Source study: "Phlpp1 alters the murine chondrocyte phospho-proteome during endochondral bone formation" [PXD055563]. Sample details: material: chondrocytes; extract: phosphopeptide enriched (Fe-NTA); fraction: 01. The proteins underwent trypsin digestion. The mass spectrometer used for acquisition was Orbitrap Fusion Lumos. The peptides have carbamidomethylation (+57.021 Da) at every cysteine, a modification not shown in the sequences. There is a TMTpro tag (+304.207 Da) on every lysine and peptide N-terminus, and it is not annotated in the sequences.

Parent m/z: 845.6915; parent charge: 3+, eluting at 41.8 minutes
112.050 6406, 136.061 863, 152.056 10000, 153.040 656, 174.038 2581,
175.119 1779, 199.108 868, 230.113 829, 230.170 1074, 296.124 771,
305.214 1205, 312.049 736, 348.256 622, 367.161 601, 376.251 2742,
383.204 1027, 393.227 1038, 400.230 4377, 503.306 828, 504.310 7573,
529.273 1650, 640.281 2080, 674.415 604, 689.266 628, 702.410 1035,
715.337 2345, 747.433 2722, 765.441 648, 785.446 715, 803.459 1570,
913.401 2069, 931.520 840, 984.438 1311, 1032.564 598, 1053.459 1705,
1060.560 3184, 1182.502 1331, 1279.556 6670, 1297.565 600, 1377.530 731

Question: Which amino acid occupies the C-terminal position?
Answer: Arginine, written R.

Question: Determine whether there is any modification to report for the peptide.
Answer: Yes, namely phosphorylation on S10 and phosphorylation on S12.

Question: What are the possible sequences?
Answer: AQPTTQEPES[Phospho]AS[Phospho]EGEEPQR, probability 99%

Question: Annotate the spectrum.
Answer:
mz,ion
175.119,y1+
400.230,y3+
529.273,y4+
715.337,y6+
376.251,b1+
504.310,b2+
702.410,b4+
803.459,b5+
931.520,b6+
1060.560,b7+
383.204,y3-NH3+
913.401,y8-H3PO4+
984.438,y9-H3PO4+
1377.530,y12-H3PO4+
689.266,y12-H3PO4++
785.446,b5-H2O+
348.256,a1+
674.415,a4+
1032.564,a7+
199.108,int(PT)
230.113,int(TQ)
305.214,tag ion

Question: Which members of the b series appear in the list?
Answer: b1, b2, b4, b5, b6 and b7.

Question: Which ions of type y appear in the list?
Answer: y1, y3, y4 and y6.

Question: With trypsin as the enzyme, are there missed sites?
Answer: Count: 0.